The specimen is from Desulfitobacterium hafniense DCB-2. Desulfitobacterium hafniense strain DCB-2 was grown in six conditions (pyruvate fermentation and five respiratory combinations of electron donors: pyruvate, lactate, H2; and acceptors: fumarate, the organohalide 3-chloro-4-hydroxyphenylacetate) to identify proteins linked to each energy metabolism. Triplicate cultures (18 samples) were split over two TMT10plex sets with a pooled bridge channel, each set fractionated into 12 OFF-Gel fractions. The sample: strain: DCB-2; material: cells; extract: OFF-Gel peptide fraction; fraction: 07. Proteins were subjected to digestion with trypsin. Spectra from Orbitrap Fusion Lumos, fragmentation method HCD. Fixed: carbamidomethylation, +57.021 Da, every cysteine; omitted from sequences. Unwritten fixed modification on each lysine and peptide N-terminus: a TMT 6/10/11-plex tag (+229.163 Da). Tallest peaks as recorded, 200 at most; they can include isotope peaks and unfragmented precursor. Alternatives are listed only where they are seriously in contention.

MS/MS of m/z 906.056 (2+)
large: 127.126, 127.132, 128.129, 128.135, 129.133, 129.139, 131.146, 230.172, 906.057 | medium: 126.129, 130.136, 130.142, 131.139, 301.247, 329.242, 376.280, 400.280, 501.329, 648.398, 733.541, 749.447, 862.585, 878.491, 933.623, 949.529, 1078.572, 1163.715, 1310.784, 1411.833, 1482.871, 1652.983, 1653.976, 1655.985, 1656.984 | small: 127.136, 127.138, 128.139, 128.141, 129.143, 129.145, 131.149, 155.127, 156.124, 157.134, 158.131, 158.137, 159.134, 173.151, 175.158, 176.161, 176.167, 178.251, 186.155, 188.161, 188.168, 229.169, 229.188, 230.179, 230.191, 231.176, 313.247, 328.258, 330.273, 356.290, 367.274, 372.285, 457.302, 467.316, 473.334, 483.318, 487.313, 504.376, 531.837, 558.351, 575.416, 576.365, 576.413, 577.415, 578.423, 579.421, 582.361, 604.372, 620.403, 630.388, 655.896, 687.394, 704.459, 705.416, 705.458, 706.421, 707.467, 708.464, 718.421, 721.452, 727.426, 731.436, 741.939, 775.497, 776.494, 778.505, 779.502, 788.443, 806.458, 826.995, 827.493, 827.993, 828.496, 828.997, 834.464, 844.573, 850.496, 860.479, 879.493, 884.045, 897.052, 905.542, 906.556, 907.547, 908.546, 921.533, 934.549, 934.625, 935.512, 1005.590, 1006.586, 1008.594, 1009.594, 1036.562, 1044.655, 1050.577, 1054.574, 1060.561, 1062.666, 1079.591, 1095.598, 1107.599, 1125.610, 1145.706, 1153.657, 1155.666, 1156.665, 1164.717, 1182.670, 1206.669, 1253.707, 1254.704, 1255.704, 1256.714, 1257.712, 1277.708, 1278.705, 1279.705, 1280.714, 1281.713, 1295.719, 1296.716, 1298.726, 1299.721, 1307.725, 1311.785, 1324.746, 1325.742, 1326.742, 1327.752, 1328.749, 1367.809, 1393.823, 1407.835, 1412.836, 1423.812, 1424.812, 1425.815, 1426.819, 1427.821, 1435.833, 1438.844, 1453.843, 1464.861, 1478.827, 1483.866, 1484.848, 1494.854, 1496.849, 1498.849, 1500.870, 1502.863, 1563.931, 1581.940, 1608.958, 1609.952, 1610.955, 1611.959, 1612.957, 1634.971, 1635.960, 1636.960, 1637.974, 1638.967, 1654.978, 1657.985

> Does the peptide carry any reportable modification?
No modifications to list.

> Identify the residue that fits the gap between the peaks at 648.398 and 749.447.
gap=101.049; residue=threonine (T); residue mass=101.048

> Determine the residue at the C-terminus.
Lysine (K).

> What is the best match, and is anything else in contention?
VATFTEAEKK
Reliability: secure, 99%
Other possibilities: none in contention

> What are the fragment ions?
reporter ion = 126.129, reporter ion = 127.126, reporter ion = 127.132, reporter ion = 127.136, reporter ion = 127.138, reporter ion = 128.129, reporter ion = 128.135, reporter ion = 128.139, reporter ion = 128.141, reporter ion = 129.133, reporter ion = 129.139, reporter ion = 129.143, reporter ion = 129.145, reporter ion = 130.136, reporter ion = 130.142, reporter ion = 131.139, reporter ion = 131.146, reporter ion = 131.149, intact tag = 230.172, intact tag 13C = 231.176, a1 = 301.247, b1 = 329.242, a2 = 372.285, y1 = 376.280, b2 = 400.280, a3 = 473.334, b3-H2O = 483.318, int EK = 487.313, b3 = 501.329, y5^2 = 531.837, int AEK = 558.351, y6^2 = 582.361, a4 = 620.403, b4-H2O = 630.388, b4 = 648.398, y7^2 = 655.896, int EAEK = 687.394, b9^2 = 718.421, a5 = 721.452, b5-H2O = 731.436, y2 = 733.541, y9^2 = 741.939, b5 = 749.447, y3-H2O = 844.573, a6 = 850.496, b6-H2O = 860.479, y3 = 862.585, b6 = 878.491, b6 13C = 879.493, precursor-H2O^2 = 897.052, precursor^2 = 906.057, precursor^2 13C = 906.556, a7 = 921.533, y4 = 933.623, y4 13C = 934.625, b7 = 949.529, y5-H2O = 1044.655, a8 = 1050.577, b8-H2O = 1060.561, y5 = 1062.666, b8 = 1078.572, y6-H2O = 1145.706, y6 = 1163.715, y6 13C = 1164.717, y7 = 1310.784, y7 13C = 1311.785, y8-H2O = 1393.823, a9 = 1407.835, y8 = 1411.833, y8 13C = 1412.836, b9 = 1435.833, y9-H2O = 1464.861, y9 = 1482.871, y9 13C = 1483.866